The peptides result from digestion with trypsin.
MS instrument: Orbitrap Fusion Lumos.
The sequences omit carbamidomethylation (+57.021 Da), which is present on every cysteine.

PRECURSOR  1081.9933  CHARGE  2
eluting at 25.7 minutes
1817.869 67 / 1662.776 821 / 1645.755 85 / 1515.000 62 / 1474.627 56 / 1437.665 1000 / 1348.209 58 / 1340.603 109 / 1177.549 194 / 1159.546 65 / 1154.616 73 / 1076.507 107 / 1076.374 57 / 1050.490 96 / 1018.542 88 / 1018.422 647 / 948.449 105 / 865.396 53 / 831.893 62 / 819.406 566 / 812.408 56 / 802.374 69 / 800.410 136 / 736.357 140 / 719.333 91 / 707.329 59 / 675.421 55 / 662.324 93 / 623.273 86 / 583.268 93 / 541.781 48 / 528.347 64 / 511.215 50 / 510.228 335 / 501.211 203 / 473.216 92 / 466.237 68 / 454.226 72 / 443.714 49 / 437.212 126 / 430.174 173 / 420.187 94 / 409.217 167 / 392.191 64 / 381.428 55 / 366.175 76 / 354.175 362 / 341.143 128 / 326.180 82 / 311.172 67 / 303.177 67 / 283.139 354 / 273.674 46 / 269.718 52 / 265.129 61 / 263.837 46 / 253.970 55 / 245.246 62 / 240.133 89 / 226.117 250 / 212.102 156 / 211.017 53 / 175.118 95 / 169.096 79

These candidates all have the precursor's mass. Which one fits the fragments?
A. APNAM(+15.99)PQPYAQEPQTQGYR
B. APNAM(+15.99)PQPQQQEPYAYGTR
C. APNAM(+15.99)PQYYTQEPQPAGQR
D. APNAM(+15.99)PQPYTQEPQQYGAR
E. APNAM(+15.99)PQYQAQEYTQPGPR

APNAM(+15.99)PQPYTQEPQQYGAR, listed as D.

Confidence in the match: 99%
Labelled peaks: 1437.665: y12, 1662.776: y14, 819.406: y7, 354.175: b4, 283.139: b3, 226.117: internal PQ, 501.211: b5, 1177.549: y10, 430.174: internal PNAM(+15.99), 212.102: internal PN, 437.212: b5-CH4SO, 1076.507: y9, 948.449: y8, 175.118: y1, 420.187: internal QQY, 662.324: b7-CH4SO, 473.216: a5, 719.333: y12 2+, 1645.755: y14-NH3, 326.180: a4, 169.096: b2, 802.374: y7-NH3, 466.237: y4, 303.177: y3, 1159.546: y10-H2O, 831.893: y14 2+, 265.129: b3-H2O